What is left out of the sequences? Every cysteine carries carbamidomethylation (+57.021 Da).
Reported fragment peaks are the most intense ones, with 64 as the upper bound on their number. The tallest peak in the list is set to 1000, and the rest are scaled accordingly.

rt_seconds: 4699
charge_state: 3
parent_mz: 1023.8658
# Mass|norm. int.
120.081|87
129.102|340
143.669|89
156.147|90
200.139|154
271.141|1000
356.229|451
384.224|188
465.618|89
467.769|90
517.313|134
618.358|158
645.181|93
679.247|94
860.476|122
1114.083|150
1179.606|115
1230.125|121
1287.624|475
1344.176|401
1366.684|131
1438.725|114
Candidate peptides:
  VGNIIDTMITDAFLKADDYIEITGAGGKK (prob. 60%)
  another sequence or form (prob. 40%)
Precursor neutral mass: 3068.576 Da
Interpreted peaks: {"b3+": 271.14, "a4+": 356.23, "a2+": 129.10, "b4+": 384.22, "y7+": 618.36, "internal KA": 200.14, "y6+": 517.31, "y13+": 1366.68, "F immonium": 120.08}

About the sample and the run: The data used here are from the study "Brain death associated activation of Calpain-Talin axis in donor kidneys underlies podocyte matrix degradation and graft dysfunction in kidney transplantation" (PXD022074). The sample was obtained from Homo sapiens. Recorded for this sample: run type: fraction series; material: kidney cortex biopsy, pooled; fraction: gel slice 11. The protein sample was treated with trypsin for digestion. Instrument = Q Exactive HF.